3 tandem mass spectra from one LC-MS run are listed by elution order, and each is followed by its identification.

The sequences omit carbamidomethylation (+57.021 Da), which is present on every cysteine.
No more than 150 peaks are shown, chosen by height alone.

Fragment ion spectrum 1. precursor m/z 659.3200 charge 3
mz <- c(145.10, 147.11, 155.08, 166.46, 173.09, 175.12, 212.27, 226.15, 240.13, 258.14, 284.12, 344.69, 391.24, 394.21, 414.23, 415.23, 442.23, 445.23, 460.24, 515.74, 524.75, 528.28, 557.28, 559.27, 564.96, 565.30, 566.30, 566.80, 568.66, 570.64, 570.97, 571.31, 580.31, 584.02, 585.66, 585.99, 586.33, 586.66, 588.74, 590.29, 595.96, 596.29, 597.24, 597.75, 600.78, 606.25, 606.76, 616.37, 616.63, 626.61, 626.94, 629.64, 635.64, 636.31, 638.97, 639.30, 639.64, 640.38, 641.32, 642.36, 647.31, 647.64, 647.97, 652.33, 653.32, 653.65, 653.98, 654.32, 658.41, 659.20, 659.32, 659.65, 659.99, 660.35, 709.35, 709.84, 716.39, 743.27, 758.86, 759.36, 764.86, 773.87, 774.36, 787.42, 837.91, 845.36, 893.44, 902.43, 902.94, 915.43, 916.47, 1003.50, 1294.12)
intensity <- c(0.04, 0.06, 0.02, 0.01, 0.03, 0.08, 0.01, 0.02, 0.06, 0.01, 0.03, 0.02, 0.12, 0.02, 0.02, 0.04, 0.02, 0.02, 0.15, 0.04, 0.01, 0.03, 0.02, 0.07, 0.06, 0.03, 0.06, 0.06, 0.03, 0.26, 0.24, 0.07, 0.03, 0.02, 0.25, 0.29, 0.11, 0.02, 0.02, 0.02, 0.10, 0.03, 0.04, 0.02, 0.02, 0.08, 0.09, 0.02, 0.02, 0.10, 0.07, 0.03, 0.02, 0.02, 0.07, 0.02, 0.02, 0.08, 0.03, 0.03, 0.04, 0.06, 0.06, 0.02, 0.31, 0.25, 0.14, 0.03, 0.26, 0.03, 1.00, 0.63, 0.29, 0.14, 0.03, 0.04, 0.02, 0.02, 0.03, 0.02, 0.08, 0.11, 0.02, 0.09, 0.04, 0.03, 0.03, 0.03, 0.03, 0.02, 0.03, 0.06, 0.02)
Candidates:
  ATEKENGDKSEAQKPSEK: very high
Share of listed intensity explained: 53% | Taxon: Homo sapiens
Interpreted peaks:
- 147.11: y1 +K
- 460.24: y4 +PSE
- 716.39: y6 +QK
- 787.42: y7 +A
- 394.21: y7^2
- 916.47: y8 +E
- 1003.50: y9 +S
- 566.30: y10^2 +K
- 652.33: y12^2 +GD
- 709.35: y13^2 +N
- 773.87: y14^2 +E
- 837.91: y15^2 +K
- 902.43: y16^2 +E
- 635.64: y17^3 +T
- 173.09: b2 +AT
- 559.27: b5 +EKE
- 845.36: b8 +NGD
- 758.86: b14^2
- 915.43: b17^2 +PSE
- 258.14: y2-H2O
- 442.23: y4-H2O
- 764.86: y14-H2O^2
- 893.44: y16-H2O^2
- 155.08: b2-H2O
- 284.12: b3-H2O
- 145.10: a2
- 653.32: parent-H2O^3
- 659.32: parent^3
- 566.80: y10^2 M+1
- 653.65: parent-H2O^3 M+1
- 653.98: parent-H2O^3 M+2
- 654.32: parent-H2O^3 M+3
- 659.65: parent^3 M+1
- 659.99: parent^3 M+2
- 759.36: b14^2 M+1
- 774.36: y14^2 M+1
- 902.94: y16^2 M+1

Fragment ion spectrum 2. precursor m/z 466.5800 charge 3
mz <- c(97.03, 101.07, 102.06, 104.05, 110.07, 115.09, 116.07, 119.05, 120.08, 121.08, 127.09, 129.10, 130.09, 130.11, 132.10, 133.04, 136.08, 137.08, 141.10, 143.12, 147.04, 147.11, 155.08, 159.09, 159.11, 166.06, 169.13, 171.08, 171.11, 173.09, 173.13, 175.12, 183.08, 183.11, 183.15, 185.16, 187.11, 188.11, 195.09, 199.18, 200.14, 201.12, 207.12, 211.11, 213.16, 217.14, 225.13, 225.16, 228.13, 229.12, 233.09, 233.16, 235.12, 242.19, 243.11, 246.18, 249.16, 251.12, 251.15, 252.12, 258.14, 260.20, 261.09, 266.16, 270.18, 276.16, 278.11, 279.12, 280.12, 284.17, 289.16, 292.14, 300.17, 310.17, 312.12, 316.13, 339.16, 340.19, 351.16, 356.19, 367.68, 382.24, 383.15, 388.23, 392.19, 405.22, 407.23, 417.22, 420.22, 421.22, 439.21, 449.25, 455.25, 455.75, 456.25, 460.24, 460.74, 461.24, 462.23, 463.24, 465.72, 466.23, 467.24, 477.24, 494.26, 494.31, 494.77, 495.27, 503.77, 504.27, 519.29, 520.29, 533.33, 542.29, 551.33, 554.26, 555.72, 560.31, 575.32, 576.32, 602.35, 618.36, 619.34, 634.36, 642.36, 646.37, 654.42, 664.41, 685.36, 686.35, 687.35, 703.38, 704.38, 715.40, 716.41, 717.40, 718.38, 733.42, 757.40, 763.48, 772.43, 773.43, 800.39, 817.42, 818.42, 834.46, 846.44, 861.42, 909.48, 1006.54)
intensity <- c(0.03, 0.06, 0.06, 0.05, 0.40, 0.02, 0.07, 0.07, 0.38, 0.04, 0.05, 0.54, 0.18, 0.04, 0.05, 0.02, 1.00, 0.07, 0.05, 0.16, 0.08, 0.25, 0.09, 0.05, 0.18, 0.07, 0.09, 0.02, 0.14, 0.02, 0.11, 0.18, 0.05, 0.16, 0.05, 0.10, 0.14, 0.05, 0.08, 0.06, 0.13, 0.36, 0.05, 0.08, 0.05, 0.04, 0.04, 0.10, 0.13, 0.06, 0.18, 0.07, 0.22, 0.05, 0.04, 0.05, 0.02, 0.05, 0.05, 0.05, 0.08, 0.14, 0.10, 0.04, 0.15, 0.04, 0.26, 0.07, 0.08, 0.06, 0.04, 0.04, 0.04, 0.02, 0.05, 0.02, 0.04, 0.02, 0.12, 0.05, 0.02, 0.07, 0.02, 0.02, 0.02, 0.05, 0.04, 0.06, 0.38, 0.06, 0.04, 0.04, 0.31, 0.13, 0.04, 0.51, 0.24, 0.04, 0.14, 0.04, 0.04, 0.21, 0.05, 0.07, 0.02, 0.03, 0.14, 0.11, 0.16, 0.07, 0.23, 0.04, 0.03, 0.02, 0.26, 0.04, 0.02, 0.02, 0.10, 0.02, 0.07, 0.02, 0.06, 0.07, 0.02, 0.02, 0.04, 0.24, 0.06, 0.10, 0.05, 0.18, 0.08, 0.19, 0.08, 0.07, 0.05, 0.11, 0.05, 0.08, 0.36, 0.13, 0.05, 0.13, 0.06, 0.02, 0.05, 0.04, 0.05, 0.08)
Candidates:
  YNIPHGPVVGSTR via the M+1 peak: high
Share of listed intensity explained: 32% | Taxon: Homo sapiens
Interpreted peaks:
- 175.12: y1 +R
- 420.22: y4 +GST
- 519.29: y5 +V
- 618.36: y6 +V
- 715.40: y7 +P
- 772.43: y8 +G
- 909.48: y9 +H
- 455.25: y9^2
- 1006.54: y10 +P
- 503.77: y10^2
- 560.31: y11^2 +I
- 278.11: b2 +YN
- 494.77: y10-H2O^2
- 261.09: b2-NH3
- 861.42: b8-NH3
- 292.14: internal PHG
- 405.22: internal IPHG
- 110.07: imm H
- 136.08: imm Y
- 137.08: imm Y M+1
- 279.12: b2 M+1
- 421.22: y4 M+1
- 455.75: y9^2 M+1
- 456.25: y9^2 M+2
- 495.27: y10-H2O^2 M+1
- 504.27: y10^2 M+1
- 520.29: y5 M+1
- 716.41: y7 M+1
- 773.43: y8 M+1

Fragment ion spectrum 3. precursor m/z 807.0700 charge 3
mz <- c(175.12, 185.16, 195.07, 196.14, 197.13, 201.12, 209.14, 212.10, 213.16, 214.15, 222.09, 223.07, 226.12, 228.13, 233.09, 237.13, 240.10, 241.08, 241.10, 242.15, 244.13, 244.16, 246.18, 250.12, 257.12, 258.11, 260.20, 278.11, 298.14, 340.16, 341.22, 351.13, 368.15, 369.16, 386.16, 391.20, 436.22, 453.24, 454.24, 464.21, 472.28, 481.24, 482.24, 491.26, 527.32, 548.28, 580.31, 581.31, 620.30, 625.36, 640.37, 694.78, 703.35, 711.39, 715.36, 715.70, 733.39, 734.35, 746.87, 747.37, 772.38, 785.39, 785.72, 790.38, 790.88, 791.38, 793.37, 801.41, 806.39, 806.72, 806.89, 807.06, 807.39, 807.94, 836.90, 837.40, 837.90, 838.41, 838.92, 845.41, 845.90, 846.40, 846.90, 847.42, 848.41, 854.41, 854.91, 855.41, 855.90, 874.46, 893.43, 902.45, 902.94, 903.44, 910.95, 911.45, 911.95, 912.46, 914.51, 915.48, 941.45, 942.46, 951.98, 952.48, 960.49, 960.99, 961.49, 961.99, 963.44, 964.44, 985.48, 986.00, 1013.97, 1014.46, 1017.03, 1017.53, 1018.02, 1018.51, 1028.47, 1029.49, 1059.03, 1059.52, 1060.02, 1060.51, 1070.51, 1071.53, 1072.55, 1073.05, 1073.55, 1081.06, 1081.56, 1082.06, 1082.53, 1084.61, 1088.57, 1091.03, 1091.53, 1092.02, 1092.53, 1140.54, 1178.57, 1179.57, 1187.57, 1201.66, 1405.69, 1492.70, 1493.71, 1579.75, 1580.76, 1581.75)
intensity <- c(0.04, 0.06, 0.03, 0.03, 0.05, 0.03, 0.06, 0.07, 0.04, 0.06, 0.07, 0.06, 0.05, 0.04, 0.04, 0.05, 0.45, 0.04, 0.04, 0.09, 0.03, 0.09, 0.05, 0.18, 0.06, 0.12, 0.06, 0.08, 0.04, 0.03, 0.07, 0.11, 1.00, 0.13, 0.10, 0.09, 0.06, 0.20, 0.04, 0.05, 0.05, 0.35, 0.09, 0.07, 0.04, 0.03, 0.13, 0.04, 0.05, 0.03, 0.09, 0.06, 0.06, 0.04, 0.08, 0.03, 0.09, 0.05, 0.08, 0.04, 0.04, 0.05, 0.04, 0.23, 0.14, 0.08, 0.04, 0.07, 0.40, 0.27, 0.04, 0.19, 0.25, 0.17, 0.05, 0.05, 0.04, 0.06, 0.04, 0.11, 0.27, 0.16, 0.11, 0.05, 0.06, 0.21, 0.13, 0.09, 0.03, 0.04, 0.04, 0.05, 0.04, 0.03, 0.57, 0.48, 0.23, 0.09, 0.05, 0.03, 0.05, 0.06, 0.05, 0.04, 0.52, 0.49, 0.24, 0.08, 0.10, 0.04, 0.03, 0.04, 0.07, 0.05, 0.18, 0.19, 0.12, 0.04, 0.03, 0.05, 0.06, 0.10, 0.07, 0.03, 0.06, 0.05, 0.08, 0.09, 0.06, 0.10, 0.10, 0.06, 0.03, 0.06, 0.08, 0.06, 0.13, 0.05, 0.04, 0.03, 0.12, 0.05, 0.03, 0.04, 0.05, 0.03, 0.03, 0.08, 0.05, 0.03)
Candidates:
  EQQIVIQSSGGLSKDDIENMVK via the M+1 peak: high
Share of listed intensity explained: 64% | Taxon: Homo sapiens
Interpreted peaks:
- 246.18: y2 +VK
- 491.26: y4 +NM
- 620.30: y5 +E
- 733.39: y6 +I
- 848.41: y7 +D
- 963.44: y8 +D
- 1091.53: y9 +K
- 1178.57: y10 +S
- 1405.69: y13 +GGL
- 703.35: y13^2
- 746.87: y14^2 +S
- 1579.75: y15 +S
- 790.38: y15^2
- 854.41: y16^2 +Q
- 910.95: y17^2 +I
- 960.49: y18^2 +V
- 1017.03: y19^2 +I
- 1081.06: y20^2 +Q
- 258.11: b2 +EQ
- 386.16: b3 +Q
- 845.41: y16-H2O^2
- 845.90: y16-NH3^2
- 902.45: y17-NH3^2
- 951.98: y18-NH3^2
- 1072.55: y20-NH3^2
- 240.10: b2-H2O
- 241.08: b2-NH3
- 368.15: b3-H2O
- 481.24: b4-H2O
- 580.31: b5-H2O
- 185.16: internal IV-CO
- 201.12: internal LS
- 213.16: internal IV
- 214.15: internal QI-CO
- 228.13: internal GGL
- 242.15: internal QI
- 244.13: internal KD
- 257.12: internal QQ
- 341.22: internal QIV
- 241.10: b2-H2O M+1
- 369.16: b3-H2O M+1
- 482.24: b4-H2O M+1
- 581.31: b5-H2O M+1
- 747.37: y14^2 M+1
- 790.88: y15^2 M+1
- 791.38: y15^2 M+2
- 846.40: y16-NH3^2 M+1
- 846.90: y16-NH3^2 M+2
- 854.91: y16^2 M+1
- 855.41: y16^2 M+2
- 902.94: y17-NH3^2 M+1
- 903.44: y17-NH3^2 M+2
- 911.45: y17^2 M+1
- 911.95: y17^2 M+2
- 912.46: y17^2 M+3
- 952.48: y18-NH3^2 M+1
- 960.99: y18^2 M+1
- 961.49: y18^2 M+2
- 961.99: y18^2 M+3
- 964.44: y8 M+1
- 1017.53: y19^2 M+1
- 1018.02: y19^2 M+2
- 1073.05: y20-NH3^2 M+1
- 1073.55: y20-NH3^2 M+2
- 1081.56: y20^2 M+1
- 1082.06: y20^2 M+2
- 1092.53: y9 M+1
- 1179.57: y10 M+1
- 1580.76: y15 M+1

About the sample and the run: Taxon: Homo sapiens. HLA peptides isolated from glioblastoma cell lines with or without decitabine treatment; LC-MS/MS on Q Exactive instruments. The sample: material: glioblastoma cell line cells. Method used for fragmentation: HCD.